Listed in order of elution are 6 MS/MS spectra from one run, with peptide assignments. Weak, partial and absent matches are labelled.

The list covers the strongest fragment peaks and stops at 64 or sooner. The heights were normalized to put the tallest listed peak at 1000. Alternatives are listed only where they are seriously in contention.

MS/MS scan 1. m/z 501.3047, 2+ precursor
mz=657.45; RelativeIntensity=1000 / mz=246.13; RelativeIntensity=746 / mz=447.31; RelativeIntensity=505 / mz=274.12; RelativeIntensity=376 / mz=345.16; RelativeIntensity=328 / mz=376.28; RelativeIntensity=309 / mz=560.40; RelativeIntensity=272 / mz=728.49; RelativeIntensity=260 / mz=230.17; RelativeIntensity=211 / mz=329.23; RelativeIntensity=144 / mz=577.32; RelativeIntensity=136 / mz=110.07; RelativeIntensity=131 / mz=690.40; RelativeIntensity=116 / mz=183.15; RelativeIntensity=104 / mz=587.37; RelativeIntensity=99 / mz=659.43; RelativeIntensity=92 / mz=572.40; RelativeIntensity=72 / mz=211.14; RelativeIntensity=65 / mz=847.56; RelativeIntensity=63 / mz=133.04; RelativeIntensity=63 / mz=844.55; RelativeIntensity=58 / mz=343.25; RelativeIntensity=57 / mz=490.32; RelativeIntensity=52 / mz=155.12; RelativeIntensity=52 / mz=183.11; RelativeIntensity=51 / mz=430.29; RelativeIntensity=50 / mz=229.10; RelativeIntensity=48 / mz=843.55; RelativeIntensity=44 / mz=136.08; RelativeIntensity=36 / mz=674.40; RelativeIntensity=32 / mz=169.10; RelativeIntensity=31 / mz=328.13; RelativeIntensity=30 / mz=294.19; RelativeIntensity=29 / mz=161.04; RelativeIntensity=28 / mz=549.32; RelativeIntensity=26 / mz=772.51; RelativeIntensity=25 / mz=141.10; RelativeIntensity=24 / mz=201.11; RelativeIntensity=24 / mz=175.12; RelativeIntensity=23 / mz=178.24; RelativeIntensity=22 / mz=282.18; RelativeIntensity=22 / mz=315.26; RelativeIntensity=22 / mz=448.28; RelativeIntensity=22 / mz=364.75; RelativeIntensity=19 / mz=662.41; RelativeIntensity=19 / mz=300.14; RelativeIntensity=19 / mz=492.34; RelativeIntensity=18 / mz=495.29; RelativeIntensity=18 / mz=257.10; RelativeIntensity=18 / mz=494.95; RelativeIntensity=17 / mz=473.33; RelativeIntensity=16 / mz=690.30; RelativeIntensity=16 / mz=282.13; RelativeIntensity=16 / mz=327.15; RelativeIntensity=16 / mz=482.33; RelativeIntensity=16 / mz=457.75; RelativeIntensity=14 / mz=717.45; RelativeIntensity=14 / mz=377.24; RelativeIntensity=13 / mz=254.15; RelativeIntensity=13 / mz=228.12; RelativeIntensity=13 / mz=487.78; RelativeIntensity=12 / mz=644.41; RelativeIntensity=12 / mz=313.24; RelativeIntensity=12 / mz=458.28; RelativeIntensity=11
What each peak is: no assignments
Sequence: none found

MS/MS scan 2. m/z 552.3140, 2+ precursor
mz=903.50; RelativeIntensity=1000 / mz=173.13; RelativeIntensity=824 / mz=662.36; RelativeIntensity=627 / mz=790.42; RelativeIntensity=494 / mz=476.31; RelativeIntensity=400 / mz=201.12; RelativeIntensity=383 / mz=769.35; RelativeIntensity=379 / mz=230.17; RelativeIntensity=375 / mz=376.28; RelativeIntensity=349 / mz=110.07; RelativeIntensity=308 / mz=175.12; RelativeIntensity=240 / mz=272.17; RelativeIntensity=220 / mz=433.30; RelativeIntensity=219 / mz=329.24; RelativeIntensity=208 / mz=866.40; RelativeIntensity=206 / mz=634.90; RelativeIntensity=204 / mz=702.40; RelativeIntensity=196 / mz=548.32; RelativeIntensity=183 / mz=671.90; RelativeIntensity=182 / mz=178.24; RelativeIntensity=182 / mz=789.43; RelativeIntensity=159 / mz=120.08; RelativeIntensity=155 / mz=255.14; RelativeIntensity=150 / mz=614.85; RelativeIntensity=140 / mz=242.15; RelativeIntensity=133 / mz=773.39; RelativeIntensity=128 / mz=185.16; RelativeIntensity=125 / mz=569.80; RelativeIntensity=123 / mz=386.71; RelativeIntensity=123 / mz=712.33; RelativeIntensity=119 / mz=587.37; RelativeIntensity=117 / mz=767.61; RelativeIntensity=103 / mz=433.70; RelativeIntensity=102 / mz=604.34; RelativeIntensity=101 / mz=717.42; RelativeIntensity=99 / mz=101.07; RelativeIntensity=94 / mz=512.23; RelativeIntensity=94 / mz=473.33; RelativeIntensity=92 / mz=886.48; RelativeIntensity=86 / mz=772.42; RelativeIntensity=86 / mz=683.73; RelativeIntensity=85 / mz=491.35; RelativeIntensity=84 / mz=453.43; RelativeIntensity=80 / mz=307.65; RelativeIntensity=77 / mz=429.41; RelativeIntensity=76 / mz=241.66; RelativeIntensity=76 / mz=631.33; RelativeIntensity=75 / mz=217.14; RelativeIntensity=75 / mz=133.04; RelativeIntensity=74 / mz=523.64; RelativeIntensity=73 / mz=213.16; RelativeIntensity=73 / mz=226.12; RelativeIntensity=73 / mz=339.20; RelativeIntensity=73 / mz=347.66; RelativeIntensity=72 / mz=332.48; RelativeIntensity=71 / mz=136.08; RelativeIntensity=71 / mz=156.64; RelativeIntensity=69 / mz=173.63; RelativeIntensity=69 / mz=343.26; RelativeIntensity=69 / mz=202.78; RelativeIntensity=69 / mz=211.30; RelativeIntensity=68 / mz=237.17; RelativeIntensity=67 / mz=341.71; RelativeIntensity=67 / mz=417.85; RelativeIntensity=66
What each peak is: no assignments
Sequence: none found

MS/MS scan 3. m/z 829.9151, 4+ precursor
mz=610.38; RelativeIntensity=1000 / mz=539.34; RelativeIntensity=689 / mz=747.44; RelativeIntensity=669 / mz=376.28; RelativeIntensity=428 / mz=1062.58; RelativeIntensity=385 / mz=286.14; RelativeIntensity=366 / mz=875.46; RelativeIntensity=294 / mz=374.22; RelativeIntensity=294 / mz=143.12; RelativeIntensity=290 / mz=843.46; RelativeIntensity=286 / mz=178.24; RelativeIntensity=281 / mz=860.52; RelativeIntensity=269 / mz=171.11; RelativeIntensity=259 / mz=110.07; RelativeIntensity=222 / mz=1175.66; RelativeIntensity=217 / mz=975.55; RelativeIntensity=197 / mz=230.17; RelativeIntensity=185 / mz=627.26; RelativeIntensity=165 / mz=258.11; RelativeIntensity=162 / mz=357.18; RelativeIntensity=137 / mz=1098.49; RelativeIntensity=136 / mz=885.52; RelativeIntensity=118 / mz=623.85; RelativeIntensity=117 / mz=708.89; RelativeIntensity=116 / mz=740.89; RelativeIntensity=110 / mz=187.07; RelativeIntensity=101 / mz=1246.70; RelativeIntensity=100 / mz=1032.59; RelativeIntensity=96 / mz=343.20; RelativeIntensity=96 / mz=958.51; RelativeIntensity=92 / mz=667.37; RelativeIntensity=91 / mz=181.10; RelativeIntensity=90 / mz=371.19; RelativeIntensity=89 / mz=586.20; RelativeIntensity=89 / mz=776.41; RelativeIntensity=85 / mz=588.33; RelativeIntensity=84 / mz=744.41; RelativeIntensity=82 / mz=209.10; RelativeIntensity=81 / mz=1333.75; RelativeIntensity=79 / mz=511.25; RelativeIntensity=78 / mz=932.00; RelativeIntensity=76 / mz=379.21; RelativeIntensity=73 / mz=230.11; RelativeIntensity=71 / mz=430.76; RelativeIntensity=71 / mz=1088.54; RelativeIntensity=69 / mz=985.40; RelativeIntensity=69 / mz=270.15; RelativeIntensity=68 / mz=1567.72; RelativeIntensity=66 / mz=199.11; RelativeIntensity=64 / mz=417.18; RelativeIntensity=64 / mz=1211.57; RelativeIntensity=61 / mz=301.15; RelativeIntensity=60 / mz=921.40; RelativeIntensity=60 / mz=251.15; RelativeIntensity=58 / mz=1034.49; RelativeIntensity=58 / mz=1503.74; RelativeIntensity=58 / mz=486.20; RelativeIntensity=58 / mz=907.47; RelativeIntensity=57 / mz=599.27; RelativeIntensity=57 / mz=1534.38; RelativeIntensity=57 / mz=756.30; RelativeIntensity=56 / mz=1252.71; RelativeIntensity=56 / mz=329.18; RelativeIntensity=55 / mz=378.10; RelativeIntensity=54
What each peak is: no assignments
Sequence: unknown

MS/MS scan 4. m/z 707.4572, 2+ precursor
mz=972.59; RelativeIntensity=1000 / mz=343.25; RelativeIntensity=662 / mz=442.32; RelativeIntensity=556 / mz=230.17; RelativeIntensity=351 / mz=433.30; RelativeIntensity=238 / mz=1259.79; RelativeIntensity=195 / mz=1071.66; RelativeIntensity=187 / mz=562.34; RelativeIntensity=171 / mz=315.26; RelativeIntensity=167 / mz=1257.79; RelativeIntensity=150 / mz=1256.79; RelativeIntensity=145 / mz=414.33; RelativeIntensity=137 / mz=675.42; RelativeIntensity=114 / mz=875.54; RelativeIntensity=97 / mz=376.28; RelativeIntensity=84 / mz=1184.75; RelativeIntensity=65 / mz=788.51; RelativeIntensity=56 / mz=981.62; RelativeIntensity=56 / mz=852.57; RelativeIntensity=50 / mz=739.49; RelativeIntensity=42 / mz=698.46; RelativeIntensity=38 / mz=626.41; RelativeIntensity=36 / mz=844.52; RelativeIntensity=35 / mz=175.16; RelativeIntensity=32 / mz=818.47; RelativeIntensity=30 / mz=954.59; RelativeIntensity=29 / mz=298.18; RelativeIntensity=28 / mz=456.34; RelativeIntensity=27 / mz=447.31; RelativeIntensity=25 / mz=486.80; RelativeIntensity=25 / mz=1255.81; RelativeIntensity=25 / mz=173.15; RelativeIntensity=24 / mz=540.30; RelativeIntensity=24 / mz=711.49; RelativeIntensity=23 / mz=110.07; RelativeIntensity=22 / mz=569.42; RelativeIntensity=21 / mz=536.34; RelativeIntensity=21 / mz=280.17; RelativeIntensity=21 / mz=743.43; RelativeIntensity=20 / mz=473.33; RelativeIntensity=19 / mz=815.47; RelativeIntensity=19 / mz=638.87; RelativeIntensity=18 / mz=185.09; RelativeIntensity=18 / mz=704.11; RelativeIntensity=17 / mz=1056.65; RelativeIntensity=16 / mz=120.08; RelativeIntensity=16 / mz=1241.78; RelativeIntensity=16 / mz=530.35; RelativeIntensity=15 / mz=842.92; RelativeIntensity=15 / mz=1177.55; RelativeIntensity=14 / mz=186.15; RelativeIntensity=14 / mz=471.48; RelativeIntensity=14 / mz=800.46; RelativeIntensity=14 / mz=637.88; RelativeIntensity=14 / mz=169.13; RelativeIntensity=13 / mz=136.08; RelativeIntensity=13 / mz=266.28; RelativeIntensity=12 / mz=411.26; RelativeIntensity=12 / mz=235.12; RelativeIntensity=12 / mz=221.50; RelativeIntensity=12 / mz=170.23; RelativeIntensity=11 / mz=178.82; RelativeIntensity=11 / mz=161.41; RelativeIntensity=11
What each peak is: no assignments
Sequence: no reliable match

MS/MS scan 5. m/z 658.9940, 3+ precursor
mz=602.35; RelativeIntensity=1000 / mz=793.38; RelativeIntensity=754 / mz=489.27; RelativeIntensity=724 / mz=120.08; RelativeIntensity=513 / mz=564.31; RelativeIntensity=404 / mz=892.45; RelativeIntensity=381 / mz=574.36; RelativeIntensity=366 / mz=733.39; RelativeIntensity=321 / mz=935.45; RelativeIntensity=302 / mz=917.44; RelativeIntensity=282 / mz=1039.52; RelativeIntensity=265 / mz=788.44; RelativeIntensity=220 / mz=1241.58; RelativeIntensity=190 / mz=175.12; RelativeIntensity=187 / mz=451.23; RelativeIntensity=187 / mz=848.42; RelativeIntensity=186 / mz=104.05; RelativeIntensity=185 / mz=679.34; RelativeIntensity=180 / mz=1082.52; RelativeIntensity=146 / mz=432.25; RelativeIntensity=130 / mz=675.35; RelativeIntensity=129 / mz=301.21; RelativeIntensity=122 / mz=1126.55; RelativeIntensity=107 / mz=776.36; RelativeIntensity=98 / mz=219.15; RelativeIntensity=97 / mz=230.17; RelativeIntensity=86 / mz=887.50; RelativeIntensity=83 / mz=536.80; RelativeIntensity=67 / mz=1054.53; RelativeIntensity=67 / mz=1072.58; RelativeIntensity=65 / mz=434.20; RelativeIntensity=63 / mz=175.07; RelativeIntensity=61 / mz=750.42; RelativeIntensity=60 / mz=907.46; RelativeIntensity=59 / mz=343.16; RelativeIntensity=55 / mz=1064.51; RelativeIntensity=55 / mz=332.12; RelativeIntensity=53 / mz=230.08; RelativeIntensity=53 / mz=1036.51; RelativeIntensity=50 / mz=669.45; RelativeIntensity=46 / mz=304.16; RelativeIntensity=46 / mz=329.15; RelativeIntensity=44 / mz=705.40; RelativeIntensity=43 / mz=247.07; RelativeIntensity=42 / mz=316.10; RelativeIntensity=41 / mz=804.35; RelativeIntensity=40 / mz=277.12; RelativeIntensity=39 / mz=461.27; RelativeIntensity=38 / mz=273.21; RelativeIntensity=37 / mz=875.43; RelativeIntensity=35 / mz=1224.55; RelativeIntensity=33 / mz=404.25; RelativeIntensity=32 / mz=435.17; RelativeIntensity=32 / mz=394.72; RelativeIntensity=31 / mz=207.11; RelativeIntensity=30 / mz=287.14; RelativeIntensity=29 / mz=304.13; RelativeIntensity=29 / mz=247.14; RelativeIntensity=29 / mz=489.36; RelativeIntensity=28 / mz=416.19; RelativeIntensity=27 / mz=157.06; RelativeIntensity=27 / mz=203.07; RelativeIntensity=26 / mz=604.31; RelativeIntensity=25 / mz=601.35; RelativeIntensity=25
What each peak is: no assignments
Sequence: no peptide assigned

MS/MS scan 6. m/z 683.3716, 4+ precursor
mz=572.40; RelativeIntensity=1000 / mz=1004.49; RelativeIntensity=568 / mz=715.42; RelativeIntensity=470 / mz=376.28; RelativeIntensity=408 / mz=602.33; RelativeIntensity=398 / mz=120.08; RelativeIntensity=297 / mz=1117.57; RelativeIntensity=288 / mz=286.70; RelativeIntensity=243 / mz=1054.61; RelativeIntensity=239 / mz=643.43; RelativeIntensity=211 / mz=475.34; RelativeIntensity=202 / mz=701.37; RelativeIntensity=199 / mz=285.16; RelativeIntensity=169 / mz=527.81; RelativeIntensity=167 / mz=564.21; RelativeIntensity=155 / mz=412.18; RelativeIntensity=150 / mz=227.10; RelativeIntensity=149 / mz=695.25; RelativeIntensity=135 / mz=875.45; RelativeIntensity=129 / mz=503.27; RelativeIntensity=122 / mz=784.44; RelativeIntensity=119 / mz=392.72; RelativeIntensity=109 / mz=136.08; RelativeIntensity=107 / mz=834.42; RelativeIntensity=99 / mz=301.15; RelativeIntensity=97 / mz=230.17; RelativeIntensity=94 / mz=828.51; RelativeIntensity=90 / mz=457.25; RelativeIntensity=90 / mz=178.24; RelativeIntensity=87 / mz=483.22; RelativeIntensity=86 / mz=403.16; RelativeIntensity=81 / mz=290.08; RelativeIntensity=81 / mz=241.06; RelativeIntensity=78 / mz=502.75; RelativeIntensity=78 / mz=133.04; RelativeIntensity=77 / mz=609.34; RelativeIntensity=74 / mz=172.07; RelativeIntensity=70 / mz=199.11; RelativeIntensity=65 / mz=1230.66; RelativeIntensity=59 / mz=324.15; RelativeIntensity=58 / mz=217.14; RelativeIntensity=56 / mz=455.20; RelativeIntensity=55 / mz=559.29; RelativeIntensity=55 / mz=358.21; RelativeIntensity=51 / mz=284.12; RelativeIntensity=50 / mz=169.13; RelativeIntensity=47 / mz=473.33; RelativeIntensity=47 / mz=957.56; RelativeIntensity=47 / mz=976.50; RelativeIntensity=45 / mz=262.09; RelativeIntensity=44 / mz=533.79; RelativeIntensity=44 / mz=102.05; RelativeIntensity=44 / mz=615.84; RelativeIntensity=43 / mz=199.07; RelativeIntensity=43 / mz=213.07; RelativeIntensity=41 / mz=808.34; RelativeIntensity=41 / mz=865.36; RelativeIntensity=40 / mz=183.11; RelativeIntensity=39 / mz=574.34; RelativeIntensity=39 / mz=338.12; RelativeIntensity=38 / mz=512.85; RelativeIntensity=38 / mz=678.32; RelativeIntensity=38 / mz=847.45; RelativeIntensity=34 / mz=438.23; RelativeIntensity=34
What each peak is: no assignments
Sequence: no reliable match

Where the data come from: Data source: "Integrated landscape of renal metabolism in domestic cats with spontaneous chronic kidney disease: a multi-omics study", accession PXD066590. In terms of species, the sample is from Felis catus. Sample details: material: kidney medulla. The sample was digested using trypsin. Measured on Orbitrap Fusion Lumos.